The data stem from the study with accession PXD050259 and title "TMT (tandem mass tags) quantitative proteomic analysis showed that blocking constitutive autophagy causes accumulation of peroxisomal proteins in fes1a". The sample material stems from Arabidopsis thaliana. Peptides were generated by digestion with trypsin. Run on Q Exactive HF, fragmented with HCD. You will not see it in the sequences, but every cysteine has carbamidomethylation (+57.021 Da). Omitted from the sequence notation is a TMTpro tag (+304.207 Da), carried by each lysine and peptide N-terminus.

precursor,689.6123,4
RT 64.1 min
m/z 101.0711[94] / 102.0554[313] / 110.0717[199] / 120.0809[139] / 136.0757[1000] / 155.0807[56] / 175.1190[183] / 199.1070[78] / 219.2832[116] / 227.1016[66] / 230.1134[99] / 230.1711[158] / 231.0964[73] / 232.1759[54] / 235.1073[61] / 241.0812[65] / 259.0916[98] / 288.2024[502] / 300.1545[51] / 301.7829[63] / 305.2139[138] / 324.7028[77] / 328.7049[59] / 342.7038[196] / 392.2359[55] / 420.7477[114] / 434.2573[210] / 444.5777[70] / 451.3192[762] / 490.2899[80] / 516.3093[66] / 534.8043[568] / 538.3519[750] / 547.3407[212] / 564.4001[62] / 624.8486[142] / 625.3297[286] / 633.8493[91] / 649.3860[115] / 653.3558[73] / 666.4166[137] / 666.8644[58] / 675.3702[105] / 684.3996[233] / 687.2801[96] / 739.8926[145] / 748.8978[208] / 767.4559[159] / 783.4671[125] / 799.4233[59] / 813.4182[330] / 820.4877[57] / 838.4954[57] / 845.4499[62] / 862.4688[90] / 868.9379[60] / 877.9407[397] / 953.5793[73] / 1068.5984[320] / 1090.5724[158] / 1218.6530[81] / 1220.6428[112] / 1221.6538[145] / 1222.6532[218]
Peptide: ELHVGLDPTTEEEYATQSK (high)
Modified residues: only the fixed ones; Molecular formula: C108[13C]14H193N25[15N]4O42; Calculated monoisotopic mass: 2754.4209 Da; Share of listed intensity explained: 73%; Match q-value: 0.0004; Measured neutral mass: 2754.420 Da
Ions assigned:
m/z 101.0711[94] immonium Q / 102.0554[313] immonium E / 110.0717[199] immonium H / 120.0809[139] unknown / 136.0757[1000] immonium Y / 155.0807[56] unknown / 175.1190[183] unknown / 199.1070[78] int PT / 219.2832[116] unknown / 227.1016[66] unknown / 230.1134[99] int TQ / 230.1711[158] unknown / 231.0964[73] int TE / 232.1759[54] unknown / 235.1073[61] int YA / 241.0812[65] int EE-H2O / 259.0916[98] int EE / 288.2024[502] unknown / 300.1545[51] int PTT / 301.7829[63] unknown / 305.2139[138] cleaved tag / 324.7028[77] y3-H2O²⁺ / 328.7049[59] unknown / 342.7038[196] b3²⁺ / 392.2359[55] b4²⁺ / 420.7477[114] b5²⁺ / 434.2573[210] b1 / 444.5777[70] unknown / 451.3192[762] y1 / 490.2899[80] unknown / 516.3093[66] unknown / 534.8043[568] b7²⁺ / 538.3519[750] y2 / 547.3407[212] b2 / 564.4001[62] unknown / 624.8486[142] b9-H2O²⁺ / 625.3297[286] unknown / 633.8493[91] b9²⁺ / 649.3860[115] y3-NH3 / 653.3558[73] unknown / 666.4166[137] y3 / 666.8644[58] unknown / 675.3702[105] b10-H2O²⁺ / 684.3996[233] b3 / 687.2801[96] int PTTEEE / 739.8926[145] b11-H2O²⁺ / 748.8978[208] b11²⁺ / 767.4559[159] y4 / 783.4671[125] b4 / 799.4233[59] unknown / 813.4182[330] b12²⁺ / 820.4877[57] y5-H2O / 838.4954[57] y5 / 845.4499[62] unknown / 862.4688[90] unknown / 868.9379[60] b13-H2O²⁺ / 877.9407[397] b13²⁺ / 953.5793[73] b6 / 1068.5984[320] b7 / 1090.5724[158] unknown / 1218.6530[81] unknown / 1220.6428[112] unknown / 1221.6538[145] unknown / 1222.6532[218] unknown